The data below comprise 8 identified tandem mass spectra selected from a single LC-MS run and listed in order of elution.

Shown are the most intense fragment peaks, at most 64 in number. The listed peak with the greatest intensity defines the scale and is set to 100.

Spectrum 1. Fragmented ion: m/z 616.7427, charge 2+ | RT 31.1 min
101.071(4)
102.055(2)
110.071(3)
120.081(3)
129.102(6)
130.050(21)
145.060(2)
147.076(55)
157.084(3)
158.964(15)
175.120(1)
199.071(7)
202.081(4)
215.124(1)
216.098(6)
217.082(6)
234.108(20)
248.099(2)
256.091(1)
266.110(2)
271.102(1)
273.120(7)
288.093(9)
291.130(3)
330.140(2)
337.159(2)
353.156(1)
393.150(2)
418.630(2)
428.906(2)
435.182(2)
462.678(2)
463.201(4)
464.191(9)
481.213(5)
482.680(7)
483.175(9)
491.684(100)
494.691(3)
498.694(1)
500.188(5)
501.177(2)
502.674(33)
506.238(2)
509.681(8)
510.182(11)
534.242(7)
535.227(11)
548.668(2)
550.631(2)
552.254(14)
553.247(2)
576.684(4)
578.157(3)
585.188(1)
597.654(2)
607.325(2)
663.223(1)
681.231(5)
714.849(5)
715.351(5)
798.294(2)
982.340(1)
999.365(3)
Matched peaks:
m/z 147.076: y1
m/z 234.108: y2
m/z 291.130: y3
m/z 435.182: y5
m/z 681.231: y7
m/z 216.098: b2
m/z 353.156: b3
m/z 481.213: b5
m/z 552.254: b6
m/z 798.294: b8
m/z 999.365: b11
m/z 500.188: b11^2
m/z 130.050: y1-NH3
m/z 217.082: y2-NH3
m/z 273.120: y3-H2O
m/z 330.140: y4-H2O
m/z 663.223: y7-H2O
m/z 199.071: b2-NH3
m/z 393.150: b4-NH3
m/z 463.201: b5-H2O
m/z 464.191: b5-NH3
m/z 534.242: b6-H2O
m/z 535.227: b6-NH3
m/z 462.678: b10-H2O^2
m/z 982.340: b11-NH3
m/z 491.684: b11-NH3^2
m/z 101.071: a1
m/z 145.060: SG internal
m/z 202.081: SGG internal
m/z 337.159: HGAA internal
m/z 110.071: imm H
Top candidate: QSHGAAPC[+45.9877]SGGSQ
Confidence in the match: highly likely

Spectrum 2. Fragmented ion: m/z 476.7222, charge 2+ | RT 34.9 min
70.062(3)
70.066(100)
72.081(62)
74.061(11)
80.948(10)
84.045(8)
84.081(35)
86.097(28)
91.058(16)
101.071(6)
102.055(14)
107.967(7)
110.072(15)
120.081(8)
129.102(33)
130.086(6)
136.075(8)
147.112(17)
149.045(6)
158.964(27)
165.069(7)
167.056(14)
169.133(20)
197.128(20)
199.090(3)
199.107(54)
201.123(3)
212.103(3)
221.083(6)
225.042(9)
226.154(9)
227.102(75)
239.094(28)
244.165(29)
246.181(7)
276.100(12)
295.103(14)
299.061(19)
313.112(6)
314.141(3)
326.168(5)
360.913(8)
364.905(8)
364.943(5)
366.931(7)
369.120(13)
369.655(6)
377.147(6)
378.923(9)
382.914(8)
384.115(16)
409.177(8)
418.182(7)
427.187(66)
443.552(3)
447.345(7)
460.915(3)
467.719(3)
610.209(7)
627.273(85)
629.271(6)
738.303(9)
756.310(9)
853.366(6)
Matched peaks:
m/z 147.112: y1
m/z 244.165: y2
m/z 627.273: y5
m/z 314.141: y5^2
m/z 756.310: y6
m/z 853.366: y7
m/z 427.187: y7^2
m/z 197.128: b2
m/z 326.168: b3
m/z 129.102: y1-H2O
m/z 130.086: y1-NH3
m/z 226.154: y2-H2O
m/z 738.303: y6-H2O
m/z 369.655: y6-H2O^2
m/z 418.182: y7-H2O^2
m/z 169.133: a2
m/z 467.719: p-H2O^2
m/z 199.107: PE-CO internal
m/z 227.102: PE internal
m/z 384.115: PC[+45.9877]H internal
m/z 610.209: PEPC[+45.9877]H internal
m/z 70.066: imm P
m/z 72.081: imm V
m/z 84.045: imm E-H2O
m/z 84.081: imm K-NH3
m/z 102.055: imm E
m/z 110.072: imm H
Top candidate: VPEPC[+45.9877]HPK
Confidence in the match: highly likely

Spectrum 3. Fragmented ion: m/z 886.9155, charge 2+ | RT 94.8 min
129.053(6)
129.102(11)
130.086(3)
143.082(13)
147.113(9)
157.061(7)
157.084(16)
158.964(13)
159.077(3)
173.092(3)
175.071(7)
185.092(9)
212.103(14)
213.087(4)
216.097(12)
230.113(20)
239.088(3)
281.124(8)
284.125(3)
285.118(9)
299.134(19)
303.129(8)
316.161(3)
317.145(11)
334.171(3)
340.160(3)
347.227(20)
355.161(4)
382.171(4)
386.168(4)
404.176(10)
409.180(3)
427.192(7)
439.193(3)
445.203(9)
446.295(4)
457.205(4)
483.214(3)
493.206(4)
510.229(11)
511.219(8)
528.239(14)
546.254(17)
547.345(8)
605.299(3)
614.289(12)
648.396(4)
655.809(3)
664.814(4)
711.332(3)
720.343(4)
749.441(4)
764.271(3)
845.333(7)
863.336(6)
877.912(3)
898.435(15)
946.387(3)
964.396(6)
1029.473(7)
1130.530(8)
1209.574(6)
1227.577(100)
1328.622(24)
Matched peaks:
m/z 147.113: y1
m/z 347.227: y3
m/z 446.295: y4
m/z 547.345: y5
m/z 648.396: y6
m/z 749.441: y7
m/z 898.435: y8
m/z 1029.473: y9
m/z 1130.530: y10
m/z 1227.577: y11
m/z 614.289: y11^2
m/z 1328.622: y12
m/z 664.814: y12^2
m/z 143.082: b2
m/z 230.113: b3
m/z 317.145: b4
m/z 445.203: b5
m/z 546.254: b6
m/z 129.102: y1-H2O
m/z 130.086: y1-NH3
m/z 1209.574: y11-H2O
m/z 655.809: y12-H2O^2
m/z 212.103: b3-H2O
m/z 299.134: b4-H2O
m/z 427.192: b5-H2O
m/z 528.239: b6-H2O
m/z 877.912: p-H2O^2
m/z 157.061: SS-H2O internal
m/z 159.077: AS internal
m/z 175.071: SS internal
m/z 216.097: SQ internal
m/z 285.118: SSQ-H2O internal
m/z 303.129: SSQ internal
m/z 404.176: SSQT internal
Top candidate: AASSQTPTMC[+45.9877]TTTVTVK
Confidence in the match: highly likely

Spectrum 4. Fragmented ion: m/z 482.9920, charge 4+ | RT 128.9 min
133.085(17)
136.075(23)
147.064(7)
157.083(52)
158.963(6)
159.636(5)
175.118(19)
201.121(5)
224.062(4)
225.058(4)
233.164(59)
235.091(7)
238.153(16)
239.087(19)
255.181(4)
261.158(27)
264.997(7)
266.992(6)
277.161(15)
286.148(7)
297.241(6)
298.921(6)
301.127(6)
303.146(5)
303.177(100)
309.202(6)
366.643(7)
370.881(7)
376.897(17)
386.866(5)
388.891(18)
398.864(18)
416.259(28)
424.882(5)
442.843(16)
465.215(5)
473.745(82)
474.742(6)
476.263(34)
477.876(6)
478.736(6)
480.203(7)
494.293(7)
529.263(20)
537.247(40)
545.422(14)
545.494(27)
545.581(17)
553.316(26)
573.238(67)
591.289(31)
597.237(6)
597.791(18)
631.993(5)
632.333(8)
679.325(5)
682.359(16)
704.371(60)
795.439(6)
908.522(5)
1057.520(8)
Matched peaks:
m/z 175.118: y1
m/z 303.177: y2
m/z 416.259: y3
m/z 553.316: y4
m/z 277.161: y4^2
m/z 682.359: y5
m/z 795.439: y6
m/z 908.522: y7
m/z 1057.520: y8
m/z 529.263: y8^2
m/z 597.791: y9^2
m/z 398.864: y9^3
m/z 679.325: y10^2
m/z 286.148: y2-NH3
m/z 478.736: p-NH3^4
m/z 136.075: imm Y
Top candidate: KNTDLYHC[+45.9877]LLEHLQR
Confidence in the match: highly likely

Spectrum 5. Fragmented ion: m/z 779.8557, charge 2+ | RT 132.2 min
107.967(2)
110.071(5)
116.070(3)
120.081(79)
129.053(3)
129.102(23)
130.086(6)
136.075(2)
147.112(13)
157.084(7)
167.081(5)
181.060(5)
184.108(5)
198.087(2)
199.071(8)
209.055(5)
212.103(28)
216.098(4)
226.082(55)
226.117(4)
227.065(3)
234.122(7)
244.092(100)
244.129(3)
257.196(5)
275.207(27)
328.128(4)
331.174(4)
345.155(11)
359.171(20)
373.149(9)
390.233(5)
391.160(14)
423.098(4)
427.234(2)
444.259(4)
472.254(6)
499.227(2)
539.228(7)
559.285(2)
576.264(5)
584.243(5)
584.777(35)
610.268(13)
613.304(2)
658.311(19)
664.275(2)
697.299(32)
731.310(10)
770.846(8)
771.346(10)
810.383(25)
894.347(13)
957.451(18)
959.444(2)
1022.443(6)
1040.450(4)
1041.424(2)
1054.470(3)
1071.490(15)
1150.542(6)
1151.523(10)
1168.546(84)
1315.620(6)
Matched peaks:
m/z 147.112: y1
m/z 275.207: y2
m/z 390.233: y3
m/z 539.228: y4
m/z 610.268: y5
m/z 697.299: y6
m/z 810.383: y7
m/z 957.451: y8
m/z 1071.490: y9
m/z 1168.546: y10
m/z 584.777: y10^2
m/z 1315.620: y11
m/z 658.311: y11^2
m/z 244.092: b2
m/z 391.160: b3
m/z 129.102: y1-H2O
m/z 130.086: y1-NH3
m/z 257.196: y2-H2O
m/z 1054.470: y9-NH3
m/z 1150.542: y10-H2O
m/z 1151.523: y10-NH3
m/z 576.264: y10-NH3^2
m/z 226.082: b2-H2O
m/z 227.065: b2-NH3
m/z 373.149: b3-H2O
m/z 584.243: b5-H2O
m/z 731.310: b6-H2O
m/z 216.098: a2
m/z 770.846: p-H2O^2
m/z 771.346: p-NH3^2
m/z 184.108: PN-CO internal
m/z 212.103: PN internal
m/z 244.129: DK internal
m/z 359.171: NFP internal
m/z 423.098: SAC[+45.9877]D internal
m/z 472.254: PNFL internal
m/z 559.285: PNFLS internal
m/z 120.081: imm F
Top candidate: ENFPNFLSAC[+45.9877]DKK
Confidence in the match: highly likely

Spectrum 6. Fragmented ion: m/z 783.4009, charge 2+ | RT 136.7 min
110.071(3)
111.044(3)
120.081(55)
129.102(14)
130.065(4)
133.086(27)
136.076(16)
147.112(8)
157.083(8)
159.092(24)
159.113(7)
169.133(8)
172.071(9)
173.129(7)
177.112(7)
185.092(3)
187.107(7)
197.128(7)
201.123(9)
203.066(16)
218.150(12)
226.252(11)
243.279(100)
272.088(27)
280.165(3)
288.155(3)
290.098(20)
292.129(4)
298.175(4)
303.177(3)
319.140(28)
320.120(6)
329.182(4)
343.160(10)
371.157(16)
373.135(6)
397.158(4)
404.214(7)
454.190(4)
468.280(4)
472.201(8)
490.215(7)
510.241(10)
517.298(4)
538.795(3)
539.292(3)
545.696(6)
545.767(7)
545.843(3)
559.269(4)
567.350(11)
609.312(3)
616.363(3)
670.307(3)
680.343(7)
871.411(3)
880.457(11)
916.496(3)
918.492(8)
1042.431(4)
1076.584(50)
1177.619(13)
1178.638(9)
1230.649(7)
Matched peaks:
m/z 147.112: y1
m/z 397.158: y3
m/z 510.241: y4
m/z 609.312: y5
m/z 680.343: y6
m/z 880.457: y8
m/z 1076.584: y10
m/z 538.795: y10^2
m/z 1177.619: y11
m/z 203.066: b2
m/z 290.098: b3
m/z 490.215: b5
m/z 129.102: y1-H2O
m/z 272.088: b3-H2O
m/z 371.157: b4-H2O
m/z 472.201: b5-H2O
m/z 280.165: VTP-H2O internal
m/z 288.155: SVT internal
m/z 298.175: VTP internal
m/z 468.280: PVTVA internal
m/z 567.350: PVTVAV internal
m/z 539.292: y10^2 M+1
Top candidate: SDSVTPVTVAVITC[+45.9877]K
Confidence in the match: highly likely

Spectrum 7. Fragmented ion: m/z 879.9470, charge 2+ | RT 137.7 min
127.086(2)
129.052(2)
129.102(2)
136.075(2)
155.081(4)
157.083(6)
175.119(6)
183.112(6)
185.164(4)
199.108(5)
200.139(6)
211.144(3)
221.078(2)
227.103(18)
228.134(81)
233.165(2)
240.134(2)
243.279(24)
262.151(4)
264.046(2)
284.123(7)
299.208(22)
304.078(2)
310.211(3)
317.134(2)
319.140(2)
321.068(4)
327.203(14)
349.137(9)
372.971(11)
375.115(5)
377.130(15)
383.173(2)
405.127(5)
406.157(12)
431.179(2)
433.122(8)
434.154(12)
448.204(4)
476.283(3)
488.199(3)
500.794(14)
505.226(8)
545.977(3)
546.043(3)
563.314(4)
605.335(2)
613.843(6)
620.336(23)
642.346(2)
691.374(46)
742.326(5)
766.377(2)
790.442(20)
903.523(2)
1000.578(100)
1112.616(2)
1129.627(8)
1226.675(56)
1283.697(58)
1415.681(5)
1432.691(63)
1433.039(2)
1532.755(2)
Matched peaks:
m/z 175.119: y1
m/z 262.151: y2
m/z 476.283: y4
m/z 563.314: y5
m/z 620.336: y6
m/z 691.374: y7
m/z 790.442: y8
m/z 903.523: y9
m/z 1000.578: y10
m/z 500.794: y10^2
m/z 1129.627: y11
m/z 1226.675: y12
m/z 613.843: y12^2
m/z 1283.697: y13
m/z 642.346: y13^2
m/z 1432.691: y14
m/z 766.377: y15^2
m/z 228.134: b3
m/z 327.203: b4
m/z 200.139: a3
m/z 299.208: a4
m/z 127.086: GP-CO internal
m/z 155.081: GP internal
m/z 199.108: PE-CO internal
m/z 211.144: PL internal
m/z 227.103: PE internal
m/z 284.123: GPE internal
m/z 304.078: C[+45.9877]GP internal
m/z 310.211: PLV internal
m/z 433.122: C[+45.9877]GPE internal
Top candidate: GGLVC[+45.9877]GPEPLVAGSTLSR
Confidence in the match: highly likely

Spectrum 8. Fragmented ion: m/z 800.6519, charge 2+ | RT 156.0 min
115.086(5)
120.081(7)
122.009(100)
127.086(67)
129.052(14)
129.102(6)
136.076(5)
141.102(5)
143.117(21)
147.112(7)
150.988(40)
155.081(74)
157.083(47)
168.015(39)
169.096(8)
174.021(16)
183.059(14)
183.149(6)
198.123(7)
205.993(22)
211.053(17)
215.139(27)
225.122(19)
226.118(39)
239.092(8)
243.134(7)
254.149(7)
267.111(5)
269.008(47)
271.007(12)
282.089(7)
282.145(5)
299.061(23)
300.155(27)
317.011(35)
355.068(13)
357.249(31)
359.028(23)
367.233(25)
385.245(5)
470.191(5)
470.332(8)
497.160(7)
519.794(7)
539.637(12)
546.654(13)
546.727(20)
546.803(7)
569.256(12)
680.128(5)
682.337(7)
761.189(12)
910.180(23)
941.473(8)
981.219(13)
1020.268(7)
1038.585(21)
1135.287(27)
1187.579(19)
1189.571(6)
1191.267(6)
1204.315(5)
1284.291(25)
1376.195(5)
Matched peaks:
m/z 168.015: y1
m/z 317.011: y2
m/z 155.081: b2
m/z 226.118: b3
m/z 1020.268: b9
m/z 1135.287: b10
m/z 1284.291: b11
m/z 127.086: a2
m/z 198.123: a3
m/z 497.160: DHED internal
Top candidate: GPAC[+45.9877]C[+45.9877]DHEDDC[+45.9877]C[+45.9877]C[+45.9877]
Confidence in the match: highly likely

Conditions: Protein digestion was performed with trypsin. Run on Q Exactive, fragmented with HCD.